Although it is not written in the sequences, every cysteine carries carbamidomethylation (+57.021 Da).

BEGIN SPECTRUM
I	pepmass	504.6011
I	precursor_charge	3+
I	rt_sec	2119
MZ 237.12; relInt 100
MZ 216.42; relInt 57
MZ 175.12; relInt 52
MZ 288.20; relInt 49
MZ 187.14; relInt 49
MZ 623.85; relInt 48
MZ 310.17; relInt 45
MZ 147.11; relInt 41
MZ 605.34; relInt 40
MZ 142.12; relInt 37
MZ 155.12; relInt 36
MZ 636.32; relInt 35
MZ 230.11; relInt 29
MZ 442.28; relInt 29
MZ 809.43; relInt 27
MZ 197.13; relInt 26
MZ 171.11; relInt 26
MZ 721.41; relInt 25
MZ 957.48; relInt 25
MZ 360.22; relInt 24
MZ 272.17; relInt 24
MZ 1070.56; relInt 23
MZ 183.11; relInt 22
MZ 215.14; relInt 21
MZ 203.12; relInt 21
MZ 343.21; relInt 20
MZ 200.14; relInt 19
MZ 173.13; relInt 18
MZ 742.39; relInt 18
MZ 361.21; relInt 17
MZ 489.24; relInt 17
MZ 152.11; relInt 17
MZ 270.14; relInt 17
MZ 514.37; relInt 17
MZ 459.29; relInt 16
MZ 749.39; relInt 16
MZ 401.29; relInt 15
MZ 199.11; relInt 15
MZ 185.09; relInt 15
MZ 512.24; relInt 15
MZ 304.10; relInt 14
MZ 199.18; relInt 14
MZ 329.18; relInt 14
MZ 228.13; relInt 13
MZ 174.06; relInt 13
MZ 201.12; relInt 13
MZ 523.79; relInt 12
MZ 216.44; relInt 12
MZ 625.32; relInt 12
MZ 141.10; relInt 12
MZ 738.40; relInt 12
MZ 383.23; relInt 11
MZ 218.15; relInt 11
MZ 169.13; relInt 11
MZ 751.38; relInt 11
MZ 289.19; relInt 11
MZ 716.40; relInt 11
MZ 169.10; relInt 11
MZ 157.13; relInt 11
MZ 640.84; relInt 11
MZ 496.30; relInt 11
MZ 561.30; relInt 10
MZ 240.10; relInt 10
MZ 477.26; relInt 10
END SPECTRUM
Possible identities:
1. VMVHSLEEQVAAAK - probable
Mods: none; Elemental formula: C65H110N18O21S; Mass error: +0.1 ppm; Bonds covered: 6 of 13; Precursor neutral mass: 1510.781 Da; Residues whose order the peaks leave open: V1-E7, E8-Q9
Labelled peaks: 147.11 [y1], 360.22 [y4], 203.12 [a2], 200.14 [y2-H2O], 459.29 [y5], 201.12 [y2-NH3], 218.15 [y2], 289.19 [y3], 716.40 [y7]
Probable co-eluting peptide: LTQVLNTHYVAPR, 3+, precursor 504.62. Ions: 175.12 [y1], 215.14 [b2], 272.17 [y2], 343.21 [y3], 442.28 [y4], 605.34 [y5], 1070.56 [b9]

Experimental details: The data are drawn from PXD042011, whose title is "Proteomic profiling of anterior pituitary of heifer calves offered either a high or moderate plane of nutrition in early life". Organism of origin: Bos taurus. Sample conditions: material: anterior pituitary; time: 21 weeks of age. Cleaved with trypsin. Note that the data were acquired on Q Exactive HF with HCD fragmentation.